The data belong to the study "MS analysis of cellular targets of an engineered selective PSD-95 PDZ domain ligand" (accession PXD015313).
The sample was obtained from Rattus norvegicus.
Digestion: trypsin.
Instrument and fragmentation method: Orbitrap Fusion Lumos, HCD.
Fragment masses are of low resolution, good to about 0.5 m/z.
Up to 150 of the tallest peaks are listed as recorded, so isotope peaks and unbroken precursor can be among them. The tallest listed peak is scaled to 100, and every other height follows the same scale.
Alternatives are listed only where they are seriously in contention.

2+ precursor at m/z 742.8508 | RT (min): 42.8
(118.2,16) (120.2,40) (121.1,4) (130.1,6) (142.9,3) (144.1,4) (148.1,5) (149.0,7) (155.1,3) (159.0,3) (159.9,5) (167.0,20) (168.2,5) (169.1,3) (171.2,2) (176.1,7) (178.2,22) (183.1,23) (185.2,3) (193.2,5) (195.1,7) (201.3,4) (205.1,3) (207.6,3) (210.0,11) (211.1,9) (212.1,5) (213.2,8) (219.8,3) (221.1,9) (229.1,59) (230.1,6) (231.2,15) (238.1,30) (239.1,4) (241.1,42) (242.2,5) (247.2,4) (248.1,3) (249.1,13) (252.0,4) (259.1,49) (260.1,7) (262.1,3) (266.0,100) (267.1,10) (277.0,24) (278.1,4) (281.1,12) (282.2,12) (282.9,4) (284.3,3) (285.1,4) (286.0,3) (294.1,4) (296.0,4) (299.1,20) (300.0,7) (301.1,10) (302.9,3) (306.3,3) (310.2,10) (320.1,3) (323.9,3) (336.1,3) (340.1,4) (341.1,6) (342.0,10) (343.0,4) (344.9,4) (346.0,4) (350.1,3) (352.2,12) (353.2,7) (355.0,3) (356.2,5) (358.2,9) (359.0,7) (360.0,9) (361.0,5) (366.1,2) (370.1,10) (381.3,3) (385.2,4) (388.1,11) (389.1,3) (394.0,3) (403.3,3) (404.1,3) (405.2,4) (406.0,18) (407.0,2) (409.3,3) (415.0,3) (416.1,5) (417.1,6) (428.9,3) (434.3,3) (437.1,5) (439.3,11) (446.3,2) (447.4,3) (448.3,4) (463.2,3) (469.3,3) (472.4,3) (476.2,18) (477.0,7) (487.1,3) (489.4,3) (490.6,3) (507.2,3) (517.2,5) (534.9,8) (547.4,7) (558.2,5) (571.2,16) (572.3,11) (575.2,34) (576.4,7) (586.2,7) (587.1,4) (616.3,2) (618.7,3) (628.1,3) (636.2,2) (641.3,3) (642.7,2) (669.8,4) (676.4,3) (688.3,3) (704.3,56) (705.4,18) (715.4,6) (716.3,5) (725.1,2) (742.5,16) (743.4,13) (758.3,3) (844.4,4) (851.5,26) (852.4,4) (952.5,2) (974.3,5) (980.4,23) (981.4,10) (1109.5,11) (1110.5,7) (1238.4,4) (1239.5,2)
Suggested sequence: (+57.02)-HAPLVEFEEEEV
Certainty: uncertain, 60%
Competing matches: H(+57.02)APLVEFEEEEV, outside chance, 30%
The site of the modification is ambiguous.
Species: Rattus norvegicus
Marked peaks (first sequence): 120.2 = immonium F, 167.0 = a1, 229.1 = y2-H2O, 238.1 = a2, 249.1 = b2-NH3, 266.0 = b2, 358.2 = y3-H2O, 448.3 = a4, 476.2 = b4, 477.0 = b4 13C, 487.1 = y4-H2O, 575.2 = b5, 576.4 = b5 13C, 704.3 = b6, 705.4 = b6 13C, 851.5 = b7, 852.4 = b7 13C, 980.4 = b8, 981.4 = b8 13C, 1109.5 = b9, 1110.5 = b9 13C, 1238.4 = b10, 1239.5 = b10 13C